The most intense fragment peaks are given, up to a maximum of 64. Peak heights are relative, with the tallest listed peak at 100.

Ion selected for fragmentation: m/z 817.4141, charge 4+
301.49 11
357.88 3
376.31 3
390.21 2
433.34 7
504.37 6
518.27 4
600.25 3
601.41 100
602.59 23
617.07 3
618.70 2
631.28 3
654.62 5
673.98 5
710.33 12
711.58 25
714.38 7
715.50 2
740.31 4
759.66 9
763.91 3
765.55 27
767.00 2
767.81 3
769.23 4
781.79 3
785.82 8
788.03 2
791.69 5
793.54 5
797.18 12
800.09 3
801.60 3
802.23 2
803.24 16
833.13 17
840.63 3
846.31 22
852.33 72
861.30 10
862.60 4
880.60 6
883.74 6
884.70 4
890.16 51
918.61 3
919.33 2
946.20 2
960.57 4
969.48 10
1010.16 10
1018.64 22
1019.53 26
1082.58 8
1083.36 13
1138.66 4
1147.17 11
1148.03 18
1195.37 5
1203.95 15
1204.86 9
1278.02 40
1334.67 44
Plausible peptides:
- [+229.1629]-GGPPGQFHDNAN[+0.9840]GGQNGTVQEIM[+15.9949]IPAGK[+229.1629] (favoured)
- [+229.1629]-GGPPGQFHDNANGGQN[+0.9840]GTVQEIM[+15.9949]IPAGK[+229.1629] (outside chance)
- [+229.1629]-GGPPGQFHDN[+0.9840]ANGGQNGTVQEIM[+15.9949]IPAGK[+229.1629] (outside chance)
The peaks do not settle the modification site.
From protein: Far upstream element-binding protein 2 (KHSRP, Q92945)
Protein positions: 217-244
Protein's organism: Homo sapiens
Measured neutral mass: 3265.627 Da
Ion assignments, assuming the first: {"y4": 601.41, "b7-18": 852.33, "b16^2": 890.16, "y4 M+1": 602.59, "b19^2": 1018.64, "b15^2": 833.13, "b22^2": 1203.95, "y4^2": 301.49, "b21^2": 1147.17, "y6": 861.30, "b20^2": 1082.58, "y2": 433.34, "y5": 714.38, "y3": 504.37, "b13^2": 740.31, "y5^2": 357.88, "y1": 376.31, "b17^2": 918.61, "y5 M+1": 715.50}

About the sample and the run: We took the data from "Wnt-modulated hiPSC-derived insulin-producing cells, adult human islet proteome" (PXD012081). Sample: Homo sapiens. Peptides were produced with trypsin as the protease. MS instrument: Orbitrap Fusion | fragmentation: CID. Expect fragment mass errors of up to 0.5 m/z.